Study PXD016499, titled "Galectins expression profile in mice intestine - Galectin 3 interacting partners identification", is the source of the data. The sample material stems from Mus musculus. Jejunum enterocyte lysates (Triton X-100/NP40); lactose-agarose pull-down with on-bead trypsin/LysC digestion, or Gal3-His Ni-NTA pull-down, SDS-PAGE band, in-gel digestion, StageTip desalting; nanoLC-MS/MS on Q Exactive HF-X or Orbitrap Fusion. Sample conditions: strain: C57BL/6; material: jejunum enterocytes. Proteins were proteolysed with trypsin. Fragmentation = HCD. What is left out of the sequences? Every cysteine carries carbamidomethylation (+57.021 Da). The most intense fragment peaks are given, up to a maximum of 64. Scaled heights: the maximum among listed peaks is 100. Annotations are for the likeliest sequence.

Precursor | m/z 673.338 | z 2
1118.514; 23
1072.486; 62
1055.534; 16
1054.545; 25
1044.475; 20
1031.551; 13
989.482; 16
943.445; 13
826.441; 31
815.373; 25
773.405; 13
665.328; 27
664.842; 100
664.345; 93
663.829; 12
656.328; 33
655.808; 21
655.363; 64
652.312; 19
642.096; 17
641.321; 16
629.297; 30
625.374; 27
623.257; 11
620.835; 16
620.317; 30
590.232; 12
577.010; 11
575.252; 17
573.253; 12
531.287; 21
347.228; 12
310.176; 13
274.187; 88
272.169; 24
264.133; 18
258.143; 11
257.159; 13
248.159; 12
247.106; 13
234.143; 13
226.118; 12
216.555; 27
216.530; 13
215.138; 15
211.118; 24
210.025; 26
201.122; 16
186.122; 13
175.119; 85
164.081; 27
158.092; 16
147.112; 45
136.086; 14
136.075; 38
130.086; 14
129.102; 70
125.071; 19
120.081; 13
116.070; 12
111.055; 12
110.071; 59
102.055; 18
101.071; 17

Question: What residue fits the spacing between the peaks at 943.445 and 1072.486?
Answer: It works out to 129.041, which fits glutamate (E) (residue mass 129.043).

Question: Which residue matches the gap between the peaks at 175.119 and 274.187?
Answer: The gap comes to 99.068. The residue that fits is valine (V), residue mass 99.068.

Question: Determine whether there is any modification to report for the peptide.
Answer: None.

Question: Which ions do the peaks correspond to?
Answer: y1 (175.12) | y2 (274.19) | y4 (531.29) | y6 (773.41) | y8 (989.48) | y9 (1118.51) | b5 (573.25) | b8 (943.45) | b9 (1072.49) | y1-NH3 (158.09) | y2-NH3 (257.16) | y10-NH3++ (629.30) | b2-NH3 (211.12) | immonium Q (101.07) | immonium E (102.06)

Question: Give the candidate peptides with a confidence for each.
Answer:
1) ARESELEQEVR (very strong, 99%)

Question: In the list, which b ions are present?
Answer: b5, b8 and b9.

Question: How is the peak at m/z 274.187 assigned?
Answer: m/z 274.187 is identified as y2, representing the last 2 residues (VR), charge 1+.